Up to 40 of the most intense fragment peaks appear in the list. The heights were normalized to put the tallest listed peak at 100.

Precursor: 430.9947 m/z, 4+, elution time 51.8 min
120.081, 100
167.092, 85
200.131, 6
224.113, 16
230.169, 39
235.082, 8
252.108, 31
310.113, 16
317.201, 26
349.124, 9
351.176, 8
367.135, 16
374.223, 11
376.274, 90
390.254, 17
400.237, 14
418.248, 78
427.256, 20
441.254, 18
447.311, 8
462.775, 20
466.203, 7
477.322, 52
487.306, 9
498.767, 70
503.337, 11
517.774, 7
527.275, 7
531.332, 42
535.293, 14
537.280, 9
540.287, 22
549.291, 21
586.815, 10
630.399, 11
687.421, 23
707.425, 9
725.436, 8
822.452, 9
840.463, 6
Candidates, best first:
1) (tmt)-STLVGH(cam)DTFTK(tmt) | 90%
PTMs: a TMT 6/10/11-plex tag on the N-terminus, carbamidomethylation on H6 and a TMT 6/10/11-plex tag on K11
Chemical formula: C71[13C]8H127N17[15N]2O23
Theoretical neutral mass: 1719.9561 Da
Error: -3.7 ppm
Explained intensity: 80%
Cleavages seen: 10 of 10
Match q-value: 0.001
Fragment annotation: imm F 120.081, internal GH(cam)-CO 224.113, whole tag 230.169, internal GH(cam) 252.108, internal H(cam)D 310.113, b1 317.201, internal VGH(cam) 351.176, internal GH(cam)D 367.135, y1 376.274, a2 390.254, b2-H2O 400.237, b2 418.248, b6^2 441.254, internal VGH(cam)D 466.203, y2 477.322, b7^2 498.767, a3 503.337, y6^2 517.774, b3 531.332, y7-H2O^2 537.280, b8-H2O^2 540.287, b8^2 549.291, y8-H2O^2 586.815, b4 630.399, b5 687.421, y4-H2O 707.425, y4 725.436, y5-H2O 822.452, y5 840.463

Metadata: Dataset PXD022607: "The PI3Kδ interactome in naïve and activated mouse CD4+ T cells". The sample is from Mus musculus. Affinity purification of biotin-tagged PI3K p110δ from primary mouse CD4+ T cells, compared with control purifications from BirA-only mice, identifies the p110δ interactome. Purifications from unstimulated and TCR-stimulated cells were compared, and the interactome of naïve CD4+ T cells was compared with that of IL-2-expanded T cell blasts. Three independent experiments were TMT10plex-labelled and pooled. Sample conditions: material: CD4+ T cell blasts; extract: streptavidin affinity purification; mixed: p110δ-AviTag vs control pull-down, unstimulated vs TCR-stimulated. Digestion was done with trypsin. The measurements used Q Exactive Plus as the mass spectrometer and HCD for fragmentation.